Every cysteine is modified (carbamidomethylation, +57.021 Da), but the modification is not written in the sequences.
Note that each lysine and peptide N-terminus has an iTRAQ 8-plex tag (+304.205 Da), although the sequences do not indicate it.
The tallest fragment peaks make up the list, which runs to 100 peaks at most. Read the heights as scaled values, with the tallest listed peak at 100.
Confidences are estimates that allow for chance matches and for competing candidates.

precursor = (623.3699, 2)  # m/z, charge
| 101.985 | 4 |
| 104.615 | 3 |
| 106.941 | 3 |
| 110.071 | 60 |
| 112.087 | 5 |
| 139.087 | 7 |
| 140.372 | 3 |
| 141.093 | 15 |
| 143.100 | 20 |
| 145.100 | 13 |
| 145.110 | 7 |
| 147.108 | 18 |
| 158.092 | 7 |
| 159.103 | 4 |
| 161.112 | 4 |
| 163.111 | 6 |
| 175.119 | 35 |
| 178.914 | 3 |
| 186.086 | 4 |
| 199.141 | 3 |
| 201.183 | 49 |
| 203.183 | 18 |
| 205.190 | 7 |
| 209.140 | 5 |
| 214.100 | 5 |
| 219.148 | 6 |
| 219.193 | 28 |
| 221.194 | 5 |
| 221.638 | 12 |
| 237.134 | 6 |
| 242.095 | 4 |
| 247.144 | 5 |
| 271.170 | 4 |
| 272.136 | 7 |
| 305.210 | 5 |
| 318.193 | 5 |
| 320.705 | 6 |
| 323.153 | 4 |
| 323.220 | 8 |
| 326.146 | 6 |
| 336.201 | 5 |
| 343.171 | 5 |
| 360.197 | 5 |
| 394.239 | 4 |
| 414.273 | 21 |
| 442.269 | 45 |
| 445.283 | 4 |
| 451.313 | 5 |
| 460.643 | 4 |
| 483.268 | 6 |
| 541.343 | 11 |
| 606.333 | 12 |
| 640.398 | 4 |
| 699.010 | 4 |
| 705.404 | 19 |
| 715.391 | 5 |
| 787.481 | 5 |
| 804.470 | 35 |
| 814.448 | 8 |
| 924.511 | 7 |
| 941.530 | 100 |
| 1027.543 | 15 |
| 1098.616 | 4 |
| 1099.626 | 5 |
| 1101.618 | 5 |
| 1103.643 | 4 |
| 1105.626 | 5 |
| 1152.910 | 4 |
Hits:
#1 HVVFVANR [98%]
Explained intensity: 37% | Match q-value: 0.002 | Source protein: 40S ribosomal protein S7 (PCOR1329_LOCUS21439, A0ABN9RNP8) | Stretches of unproven order: A6-N7
Peak labels: 175.119 -> y1+ | 360.197 -> y3+ | 606.333 -> y5+ | 705.404 -> y6+ | 804.470 -> y7+ | 442.269 -> b1+ | 541.343 -> b2+ | 640.398 -> b3+ | 787.481 -> b4+ | 394.239 -> b4++ | 158.092 -> y1-NH3+ | 272.136 -> y2-NH3+ | 343.171 -> y3-NH3+ | 414.273 -> a1+ | 445.283 -> internal VVFV | 110.071 -> H immonium | 112.087 -> R-NH3 immonium | 305.210 -> tag ion

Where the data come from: The material is from Prorocentrum donghaiense. Sample conditions: material: cells; medium: K medium in filtered seawater (30 psu); itraq mix: 19, 22, 25 and 28 °C, two biological replicates each. Digestion was done with trypsin. Instrument: Q Exactive (fragmentation by HCD).